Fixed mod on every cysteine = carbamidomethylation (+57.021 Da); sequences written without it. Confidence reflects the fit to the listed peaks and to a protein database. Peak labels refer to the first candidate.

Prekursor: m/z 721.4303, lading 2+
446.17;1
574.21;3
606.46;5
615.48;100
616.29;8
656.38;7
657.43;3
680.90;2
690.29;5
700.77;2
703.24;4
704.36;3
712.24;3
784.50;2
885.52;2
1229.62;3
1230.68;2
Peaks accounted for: 615.48 is y11²⁺; 656.38 is y6; 1229.62 is y11; 657.43 is y6 iso1; 784.50 is y7; 885.52 is y8; 1230.68 is y11 iso1; 446.17 is y4
Top hit: LVPGW(kyn)TKPITIGR [40%]
Measured neutral mass: 1440.846 Da

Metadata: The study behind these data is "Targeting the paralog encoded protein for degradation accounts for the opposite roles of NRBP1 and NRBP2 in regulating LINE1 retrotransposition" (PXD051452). This one is from Homo sapiens. CHAPS lysis, anti-NRBP1/2 or IgG immunoprecipitation on Protein G Dynabeads, 4–12% Bis-Tris gel, in-gel trypsin digestion; nanoLC C18 on LTQ Orbitrap XL (TOP5) or Orbitrap Elite (TOP25), data-dependent acquisition. Protein cleavage by trypsin. Expect fragment mass errors of up to 0.5 m/z.